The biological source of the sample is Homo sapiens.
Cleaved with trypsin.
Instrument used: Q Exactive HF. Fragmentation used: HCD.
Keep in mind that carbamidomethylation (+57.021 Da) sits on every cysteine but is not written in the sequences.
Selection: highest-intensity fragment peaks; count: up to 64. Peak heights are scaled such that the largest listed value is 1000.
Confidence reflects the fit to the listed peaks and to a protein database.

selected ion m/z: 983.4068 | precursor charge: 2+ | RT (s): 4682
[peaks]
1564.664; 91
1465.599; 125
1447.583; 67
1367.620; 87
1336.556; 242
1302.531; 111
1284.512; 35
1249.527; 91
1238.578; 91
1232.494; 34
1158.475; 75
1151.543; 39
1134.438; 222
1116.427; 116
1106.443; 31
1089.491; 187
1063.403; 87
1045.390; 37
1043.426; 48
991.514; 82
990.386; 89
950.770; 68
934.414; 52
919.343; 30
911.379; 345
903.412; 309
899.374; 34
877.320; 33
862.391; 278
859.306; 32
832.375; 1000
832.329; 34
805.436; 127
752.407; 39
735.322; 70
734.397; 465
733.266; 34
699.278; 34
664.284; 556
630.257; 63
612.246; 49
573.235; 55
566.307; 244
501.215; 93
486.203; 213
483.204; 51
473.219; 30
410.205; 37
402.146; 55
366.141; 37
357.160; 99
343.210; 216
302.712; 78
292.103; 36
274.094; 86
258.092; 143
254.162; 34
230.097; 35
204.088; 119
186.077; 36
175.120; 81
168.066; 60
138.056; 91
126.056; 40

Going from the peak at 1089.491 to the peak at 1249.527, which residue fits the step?
The distance between the peaks is 160.036, which fits the residue mass of cysteine (C) with carbamidomethylation, 160.031.

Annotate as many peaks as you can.
ion	m/z
y1	175.120
y3	343.210
y6	664.284
y7	735.322
y8	832.375
y9	903.412
y10	1089.491
y11	1249.527
y12	1336.556
y13	1465.599
y14	1564.664
y16++	911.379
b4	402.146
b5	501.215
b6	630.257
b8	877.320
b9	1063.403
b10	1134.438
b12	1302.531
y6-H3PO4	566.307
y8-H3PO4	734.397
y9-H3PO4	805.436
y10-H3PO4	991.514
y11-H3PO4	1151.543
y11-NH3	1232.494
y12-H3PO4	1238.578
y13-H3PO4	1367.620
y13-H2O	1447.583
y16-H3PO4++	862.391
b5-H2O	483.204
b6-H2O	612.246
b7-H2O	699.278
b8-H2O	859.306
b9-H2O	1045.390
b10-H2O	1116.427
b12-H2O	1284.512
a5	473.219
a10	1106.443
prec-H3PO4++	934.414
PC-CO internal	230.097
PC internal	258.092
PCV internal	357.160
PCVE internal	486.203
PCVES internal	573.235
PCVESC internal	733.266

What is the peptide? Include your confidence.
GSPCVESCWAPAPGS(+79.97)PAR
Confidence: very strong, 99%
Other candidates: nothing close

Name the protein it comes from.
Calcium/calmodulin-dependent protein kinase kinase 2 (CAMKK2, Q96RR4), residues 558 to 575.